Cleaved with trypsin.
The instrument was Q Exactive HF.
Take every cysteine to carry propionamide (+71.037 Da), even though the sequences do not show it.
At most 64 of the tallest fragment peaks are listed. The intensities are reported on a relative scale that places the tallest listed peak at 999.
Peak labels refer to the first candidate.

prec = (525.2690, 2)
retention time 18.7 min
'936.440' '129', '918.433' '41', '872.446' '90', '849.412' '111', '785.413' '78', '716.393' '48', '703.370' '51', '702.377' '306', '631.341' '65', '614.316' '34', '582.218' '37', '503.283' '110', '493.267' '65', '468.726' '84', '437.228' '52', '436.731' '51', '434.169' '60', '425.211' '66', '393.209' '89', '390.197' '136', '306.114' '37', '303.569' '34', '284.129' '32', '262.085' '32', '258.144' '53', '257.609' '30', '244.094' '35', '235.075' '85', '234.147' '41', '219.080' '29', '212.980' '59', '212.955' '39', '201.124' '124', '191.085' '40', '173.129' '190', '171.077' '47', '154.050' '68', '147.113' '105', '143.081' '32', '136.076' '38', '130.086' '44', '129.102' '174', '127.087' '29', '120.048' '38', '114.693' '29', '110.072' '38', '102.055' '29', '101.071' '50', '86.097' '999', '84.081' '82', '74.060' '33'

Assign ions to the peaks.
L/I immonium at 86.097; y6 at 702.377; a2 at 173.129; y1-H2O at 129.102; y3 at 390.197; y8 at 936.440; b2 at 201.124; y7 at 849.412; y4 at 503.283; y1 at 147.113; y8-CH4SO at 872.446; y7-CH4SO++ at 393.209; int(SM[Oxidation]) at 235.075; y8++ at 468.726; K-NH3 immonium at 84.081; y7-CH4SO at 785.413; y7++ at 425.211; p-CH4SO++ at 493.267; y5 at 631.341; int(SM[Oxidation]AQ) at 434.169; y2-H2O at 258.144; Q immonium at 101.071; y1-NH3 at 130.086; y8-H2O at 918.433; int(M[Oxidation]A-CO) at 191.085; int(SM[Oxidation]A) at 306.114; int(NE) at 244.094; y5-NH3 at 614.316; E immonium at 102.055; int(M[Oxidation]A) at 219.080

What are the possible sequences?
ISM[Oxidation]AQLNEK
Confidence: 99%